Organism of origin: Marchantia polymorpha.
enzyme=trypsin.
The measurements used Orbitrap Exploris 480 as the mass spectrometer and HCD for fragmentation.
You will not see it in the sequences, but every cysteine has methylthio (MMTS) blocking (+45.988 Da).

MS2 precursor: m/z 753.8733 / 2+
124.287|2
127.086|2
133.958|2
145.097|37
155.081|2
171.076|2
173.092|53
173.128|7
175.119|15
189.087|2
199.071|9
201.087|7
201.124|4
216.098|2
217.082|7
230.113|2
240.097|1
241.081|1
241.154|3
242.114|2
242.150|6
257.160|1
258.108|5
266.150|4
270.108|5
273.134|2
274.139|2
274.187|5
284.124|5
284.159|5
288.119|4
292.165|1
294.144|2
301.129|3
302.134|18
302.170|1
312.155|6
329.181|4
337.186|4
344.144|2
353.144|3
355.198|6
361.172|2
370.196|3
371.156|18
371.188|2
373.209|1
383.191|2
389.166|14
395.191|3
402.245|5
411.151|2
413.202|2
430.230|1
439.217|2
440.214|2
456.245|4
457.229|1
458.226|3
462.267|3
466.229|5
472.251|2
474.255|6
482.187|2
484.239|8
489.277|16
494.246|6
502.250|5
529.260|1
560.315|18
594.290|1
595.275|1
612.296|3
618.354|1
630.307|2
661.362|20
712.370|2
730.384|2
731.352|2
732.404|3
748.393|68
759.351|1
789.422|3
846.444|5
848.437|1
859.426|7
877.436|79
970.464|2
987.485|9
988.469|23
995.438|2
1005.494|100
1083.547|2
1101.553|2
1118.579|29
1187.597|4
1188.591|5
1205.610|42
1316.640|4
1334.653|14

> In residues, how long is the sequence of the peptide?
Residue count: 14.

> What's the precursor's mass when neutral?
Mass (neutral) 1505.732 Da, computed as (m/z − 1.00728) × 2.

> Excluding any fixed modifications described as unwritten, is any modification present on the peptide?
No, none to report.

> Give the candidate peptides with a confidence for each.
{"TAESLQESTASQVR": "99%"}

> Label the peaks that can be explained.
145.097 a2 | 155.081 b2-H2O | 171.076 int(ST-H2O) | 173.092 b2 | 173.128 int(SL-CO) | 175.119 y1 | 189.087 int(ST) | 199.071 int(ES-H2O) | 201.087 int(AE) | 201.124 int(SL) | 216.098 int(SQ) | 217.082 int(ES) | 230.113 int(QE-CO) | 240.097 int(QE-H2O) | 242.150 int(LQ) | 257.160 y2-NH3 | 258.108 int(QE) | 270.108 int(AES-H2O) | 274.139 a3 | 274.187 y2 | 284.124 b3-H2O | 288.119 int(AES) | 302.134 b3 | 329.181 int(SLQ) | 361.172 a4 | 371.156 b4-H2O | 389.166 b4 | 402.245 y3 | 439.217 y8++ | 458.226 int(ESLQ) | 472.251 y4-NH3 | 474.255 a5 | 484.239 b5-H2O | 489.277 y4 | 494.246 y9-H2O++ | 502.250 b5 | 560.315 y5 | 612.296 b6-H2O | 630.307 b6 | 661.362 y6 | 730.384 y7-H2O | 731.352 a7 | 748.393 y7 | 759.351 b7 | 859.426 y8-H2O | 877.436 y8 | 987.485 y9-H2O | 988.469 y9-NH3 | 1005.494 y9 | 1101.553 y10-NH3 | 1118.579 y10 | 1187.597 y11-H2O | 1188.591 y11-NH3 | 1205.610 y11 | 1316.640 y12-H2O | 1334.653 y12